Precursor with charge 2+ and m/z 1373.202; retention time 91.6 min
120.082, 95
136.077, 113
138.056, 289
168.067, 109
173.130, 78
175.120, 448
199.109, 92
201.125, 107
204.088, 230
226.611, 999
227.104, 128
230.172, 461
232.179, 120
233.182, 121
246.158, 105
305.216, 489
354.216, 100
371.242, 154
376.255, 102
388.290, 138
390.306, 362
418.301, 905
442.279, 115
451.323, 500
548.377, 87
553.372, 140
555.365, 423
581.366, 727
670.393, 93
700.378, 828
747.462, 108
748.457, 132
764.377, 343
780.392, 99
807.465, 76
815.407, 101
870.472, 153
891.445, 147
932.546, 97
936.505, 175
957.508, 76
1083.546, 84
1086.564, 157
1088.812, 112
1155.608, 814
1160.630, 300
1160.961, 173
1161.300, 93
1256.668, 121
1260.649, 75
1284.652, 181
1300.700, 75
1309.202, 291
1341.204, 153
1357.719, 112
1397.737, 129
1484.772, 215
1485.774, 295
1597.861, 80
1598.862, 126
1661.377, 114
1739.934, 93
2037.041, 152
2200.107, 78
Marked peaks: 175.120 = y1+ +R | 246.158 = y2+ +A | 764.377 = y7+ | 418.301 = b1+ +[TMTpro]-I | 581.366 = b2+ +Y | 807.465 = b4+ +PE | 936.505 = b5+ +E | 1083.546 = b6+ +M[Oxidation] | 700.378 = y7-CH4SO+ | 815.407 = y8-CH4SO+ | 1086.564 = y11-CH4SO+ | 1256.668 = y13-CH4SO+ | 1357.719 = y14-CH4SO+ | 1485.774 = y15-CH4SO+ | 1598.862 = y16-CH4SO+ | 390.306 = a1+ | 553.372 = a2+ | 1341.204 = precursor-CH4SO++ | 136.077 = immonium Y | 305.216 = intact tag
Interpretation: [TMTpro]-IYPEEM[Oxidation]IQTGISAIDGM[Oxidation]NSIAR 90%
Mods: a TMTpro tag on the N-terminus, oxidation on M6 and oxidation on M17
Elemental formula: C111[13C]7H194N28[15N]2O40S2
Calculated monoisotopic mass: 2744.3686 Da
Matched intensity: 41%
Cleavages seen: 8 of 21
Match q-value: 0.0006
Source protein: V-type proton ATPase subunit B, brain isoform (Atp6v1b2, P62814)
Residues whose order the peaks leave open: P3-E4, I7-D15, G16-I20

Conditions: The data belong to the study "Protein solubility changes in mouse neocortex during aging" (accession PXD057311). Organism(s): Mus musculus. Conditions of this sample: run type: fraction series; material: neocortex; fraction: basic pH fraction 64. Enzyme: trypsin. Note that the data were acquired on Orbitrap Exploris 480 with HCD fragmentation.